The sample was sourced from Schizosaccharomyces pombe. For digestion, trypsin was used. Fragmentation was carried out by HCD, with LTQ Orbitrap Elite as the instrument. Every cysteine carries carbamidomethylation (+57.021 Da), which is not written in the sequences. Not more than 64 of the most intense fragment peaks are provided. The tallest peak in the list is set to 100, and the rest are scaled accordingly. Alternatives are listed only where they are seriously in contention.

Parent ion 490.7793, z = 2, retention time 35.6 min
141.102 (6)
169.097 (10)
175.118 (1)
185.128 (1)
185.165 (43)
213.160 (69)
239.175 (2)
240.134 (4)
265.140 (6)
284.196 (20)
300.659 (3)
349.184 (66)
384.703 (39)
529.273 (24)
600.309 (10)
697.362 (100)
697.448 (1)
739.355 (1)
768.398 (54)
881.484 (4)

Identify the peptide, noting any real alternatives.
- VLAPAPQER 0.99

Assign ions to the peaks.
int(AP-CO) = 141.10, int(AP) = 169.10, y1 = 175.12, int(LA) = 185.13, a2 = 185.17, b2 = 213.16, int(APA) = 240.13, y4++ = 265.14, b3 = 284.20, y5++ = 300.66, y6++ = 349.18, y7++ = 384.70, y4 = 529.27, y5 = 600.31, y6 = 697.36, y7 = 768.40, y8 = 881.48

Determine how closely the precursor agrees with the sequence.
Calculated m/z: 490.7798; error: -1.1 ppm.

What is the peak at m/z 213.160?
At m/z 213.160 the ion is b2, which denotes the first 2 residues (VL), charge 1+.

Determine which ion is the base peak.
What appears at m/z 697.362 is y6, namely the last 6 residues (PAPQER), charge 1+.